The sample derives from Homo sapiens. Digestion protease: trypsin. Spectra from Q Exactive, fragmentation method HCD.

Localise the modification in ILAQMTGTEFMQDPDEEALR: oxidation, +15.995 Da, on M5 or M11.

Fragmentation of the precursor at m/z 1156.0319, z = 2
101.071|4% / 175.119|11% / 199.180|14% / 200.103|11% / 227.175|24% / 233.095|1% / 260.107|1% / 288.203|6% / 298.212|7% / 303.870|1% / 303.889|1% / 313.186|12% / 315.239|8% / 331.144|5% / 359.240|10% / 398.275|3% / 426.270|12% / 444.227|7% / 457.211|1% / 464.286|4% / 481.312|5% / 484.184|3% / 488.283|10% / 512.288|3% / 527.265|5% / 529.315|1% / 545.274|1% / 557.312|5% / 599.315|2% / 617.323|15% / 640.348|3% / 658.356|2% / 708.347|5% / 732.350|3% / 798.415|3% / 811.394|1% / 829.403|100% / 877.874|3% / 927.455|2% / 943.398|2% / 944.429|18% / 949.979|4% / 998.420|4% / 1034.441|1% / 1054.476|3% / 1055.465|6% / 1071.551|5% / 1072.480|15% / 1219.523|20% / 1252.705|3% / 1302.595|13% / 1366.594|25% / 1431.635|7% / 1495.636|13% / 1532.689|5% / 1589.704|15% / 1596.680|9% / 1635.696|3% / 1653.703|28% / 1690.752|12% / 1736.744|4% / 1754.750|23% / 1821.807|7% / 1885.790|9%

The fragment evidence, y11 at 1366.594, y14 at 1653.703 and y15 at 1754.750, agrees with M11 but not with M5. Modification site M11, peptide ILAQMTGTEFM(+15.99)QDPDEEALR.

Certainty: 99%
Peak assignments: 175.12 is y1, 288.20 is y2, 359.24 is y3, 488.28 is y4, 617.32 is y5, 732.35 is y6, 829.40 is y7, 944.43 is y8, 1072.48 is y9, 1219.52 is y10, 1366.59 is y11, 1495.64 is y12, 1596.68 is y13, 1653.70 is y14, 1754.75 is y15, 877.87 is y15²⁺, 1885.79 is y16, 943.40 is y16²⁺, 227.18 is b2, 298.21 is b3, 426.27 is b4, 557.31 is b5, 658.36 is b6, 599.32 is y5-H2O, 811.39 is y7-H2O, 1054.48 is y9-H2O, 1055.47 is y9-NH3, 1302.60 is y11-CH4SO, 1431.64 is y12-CH4SO, 1532.69 is y13-CH4SO, 1589.70 is y14-CH4SO, 1635.70 is y14-H2O, 1690.75 is y15-CH4SO, 1736.74 is y15-H2O, 998.42 is y17-H2O²⁺, 1034.44 is y18-NH3²⁺, 640.35 is b6-H2O, 798.42 is b8-H2O, 927.46 is b9-H2O, 199.18 is a2, 398.28 is a4, 529.32 is a5, 200.10 is int. AQ, 233.10 is int. MT, 260.11 is int. QM, 313.19 is int. LAQ, 331.14 is int. AQM, 444.23 is int. LAQM, 101.07 is Imm-Q